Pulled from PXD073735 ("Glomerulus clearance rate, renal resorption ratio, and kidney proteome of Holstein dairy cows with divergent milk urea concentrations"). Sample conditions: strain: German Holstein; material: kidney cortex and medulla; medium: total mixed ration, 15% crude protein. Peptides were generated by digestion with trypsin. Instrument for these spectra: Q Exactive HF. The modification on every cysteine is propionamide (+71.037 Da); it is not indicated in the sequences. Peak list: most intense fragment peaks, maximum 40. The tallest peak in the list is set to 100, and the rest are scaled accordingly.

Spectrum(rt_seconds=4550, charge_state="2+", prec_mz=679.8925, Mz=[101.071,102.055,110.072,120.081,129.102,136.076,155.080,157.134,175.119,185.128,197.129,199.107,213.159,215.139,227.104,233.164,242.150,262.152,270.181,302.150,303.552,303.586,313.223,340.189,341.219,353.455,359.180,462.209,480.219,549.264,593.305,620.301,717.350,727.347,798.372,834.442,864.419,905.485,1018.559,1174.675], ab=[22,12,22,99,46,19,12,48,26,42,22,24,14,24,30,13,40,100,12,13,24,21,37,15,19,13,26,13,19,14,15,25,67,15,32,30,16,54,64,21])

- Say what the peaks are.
  101.071 [Q immonium], 157.134 [a2], 175.119 [y1], 185.128 [b2], 213.159 [VL internal], 242.150 [b3], 262.152 [y2], 270.181 [LGV internal], 313.223 [a4], 341.219 [b4], 462.209 [y3-H2O], 480.219 [y3], 593.305 [y4], 834.442 [y6], 905.485 [y7]

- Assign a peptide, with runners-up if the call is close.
  ALGVLAQLIW[+31.9898]SR (confidence 0.90)

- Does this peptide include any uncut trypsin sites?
  There are none.

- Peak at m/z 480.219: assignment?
  Identity of m/z 480.219: y3 - the last 3 residues (WSR), charge 1+.